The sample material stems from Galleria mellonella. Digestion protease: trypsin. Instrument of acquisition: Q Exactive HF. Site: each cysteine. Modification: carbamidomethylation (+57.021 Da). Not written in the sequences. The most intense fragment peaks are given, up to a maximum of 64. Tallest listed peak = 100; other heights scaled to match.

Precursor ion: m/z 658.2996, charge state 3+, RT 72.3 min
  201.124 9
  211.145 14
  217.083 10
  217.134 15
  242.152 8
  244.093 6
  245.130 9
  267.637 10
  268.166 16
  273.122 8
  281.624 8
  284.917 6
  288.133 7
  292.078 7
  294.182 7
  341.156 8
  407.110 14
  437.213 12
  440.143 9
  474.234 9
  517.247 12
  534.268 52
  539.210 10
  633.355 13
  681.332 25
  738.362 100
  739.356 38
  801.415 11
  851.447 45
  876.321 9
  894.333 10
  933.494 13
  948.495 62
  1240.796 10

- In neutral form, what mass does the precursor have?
  (m/z − 1.00728) × 3 = 1971.877 Da.

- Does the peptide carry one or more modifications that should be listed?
  The answer is no.

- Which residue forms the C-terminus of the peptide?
  That is arginine (R).

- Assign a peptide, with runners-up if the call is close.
  WTVCMDTMPLGFPFDR, 0.99

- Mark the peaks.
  {"internal TV": 201.124, "internal PL": 211.145, "internal DT": 217.083, "internal FP-CO": 217.134, "internal FP": 245.130, "y4^2": 267.637, "internal PLG": 268.166, "y2-NH3": 273.122, "b2": 288.133, "internal CM": 292.078, "y3": 437.213, "y4-NH3": 517.247, "y4": 534.268, "y5": 681.332, "y6": 738.362, "y7": 851.447, "b7-H2O": 876.321, "b7": 894.333, "y8": 948.495}

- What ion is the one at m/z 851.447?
  The peak at m/z 851.447 is the ion y7, which here means the last 7 residues (LGFPFDR), charge 1+.